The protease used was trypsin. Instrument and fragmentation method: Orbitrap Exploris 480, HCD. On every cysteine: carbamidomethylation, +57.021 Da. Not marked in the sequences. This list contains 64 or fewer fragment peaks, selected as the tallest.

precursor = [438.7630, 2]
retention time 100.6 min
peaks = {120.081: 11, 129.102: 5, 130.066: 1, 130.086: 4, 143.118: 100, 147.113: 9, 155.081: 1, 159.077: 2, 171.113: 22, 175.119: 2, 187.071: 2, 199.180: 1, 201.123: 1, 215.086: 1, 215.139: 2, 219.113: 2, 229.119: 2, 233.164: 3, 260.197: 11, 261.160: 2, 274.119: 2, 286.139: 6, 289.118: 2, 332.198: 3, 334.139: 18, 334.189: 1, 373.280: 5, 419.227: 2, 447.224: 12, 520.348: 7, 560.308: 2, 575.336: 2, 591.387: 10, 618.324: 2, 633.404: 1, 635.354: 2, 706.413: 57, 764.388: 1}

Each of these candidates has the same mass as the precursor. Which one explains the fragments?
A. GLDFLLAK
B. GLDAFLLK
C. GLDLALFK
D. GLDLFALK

Answer: B, GLDAFLLK.

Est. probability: 0.99
Matched peaks: 120.081: imm(F) | 129.102: y1-H2O | 130.086: y1-NH3 | 143.118: a2 | 147.113: y1 | 159.077: internal DA-CO | 171.113: b2 | 187.071: internal DA | 201.123: internal LD-CO | 219.113: internal AF | 229.119: internal LD | 233.164: internal FL-CO | 260.197: y2 | 261.160: internal FL | 286.139: b3 | 332.198: internal AFL | 334.139: internal DAF | 373.280: y3 | 447.224: internal LDAF | 520.348: y4 | 591.387: y5 | 706.413: y6